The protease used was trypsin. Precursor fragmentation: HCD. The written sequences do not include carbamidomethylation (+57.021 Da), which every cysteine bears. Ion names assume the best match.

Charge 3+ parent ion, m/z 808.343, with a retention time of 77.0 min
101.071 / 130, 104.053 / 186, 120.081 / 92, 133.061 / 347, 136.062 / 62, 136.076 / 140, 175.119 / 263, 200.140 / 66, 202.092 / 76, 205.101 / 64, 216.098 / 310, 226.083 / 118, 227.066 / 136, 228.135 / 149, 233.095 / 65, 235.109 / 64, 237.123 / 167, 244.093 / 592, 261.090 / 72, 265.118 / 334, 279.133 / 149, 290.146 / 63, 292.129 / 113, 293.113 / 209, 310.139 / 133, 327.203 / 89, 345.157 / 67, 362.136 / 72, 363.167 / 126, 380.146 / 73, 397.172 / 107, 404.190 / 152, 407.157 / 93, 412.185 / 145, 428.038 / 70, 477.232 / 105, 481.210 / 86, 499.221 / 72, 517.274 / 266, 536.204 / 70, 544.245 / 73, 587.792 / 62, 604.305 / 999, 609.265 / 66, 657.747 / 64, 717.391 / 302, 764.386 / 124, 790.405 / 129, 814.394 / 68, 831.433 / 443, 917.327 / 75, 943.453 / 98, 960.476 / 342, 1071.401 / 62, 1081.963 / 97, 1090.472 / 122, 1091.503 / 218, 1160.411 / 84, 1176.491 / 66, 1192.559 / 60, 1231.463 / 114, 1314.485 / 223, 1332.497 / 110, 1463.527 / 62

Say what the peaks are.
y1+ +R = 175.12, y2+ +D = 290.15, y3+ +N = 404.19, y4+ +L = 517.27, y5+ +S = 604.31, y6+ +L = 717.39, y7+ +N = 831.43, y8+ +E = 960.48, y9+ +M = 1091.50, y10+ +T = 1192.56, y18++ = 1090.47, b2+ +DQ = 244.09, b3+ +Y = 407.16, b4+ +E = 536.20, b9+ = 1160.41, b10+ +A = 1231.46, b11+ +T = 1332.50, b12+ +M = 1463.53, y8-NH3+ = 943.45, y18-NH3++ = 1081.96, b2-H2O+ = 226.08, b2-NH3+ = 227.07, b11-H2O+ = 1314.49, b11-H2O++ = 657.75, a2+ = 216.10, NL-CO internal = 200.14, TM-CO internal = 205.10, NL internal = 228.14, TM internal = 233.10, ME internal = 261.09, YE-CO internal = 265.12, QY internal = 292.13, YE internal = 293.11, TME internal = 362.14, imm Q = 101.07, imm M = 104.05, imm Y = 136.08

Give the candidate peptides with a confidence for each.
DQYEQDHEDATMENLSLNDR 0.99

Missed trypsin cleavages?
No site was missed.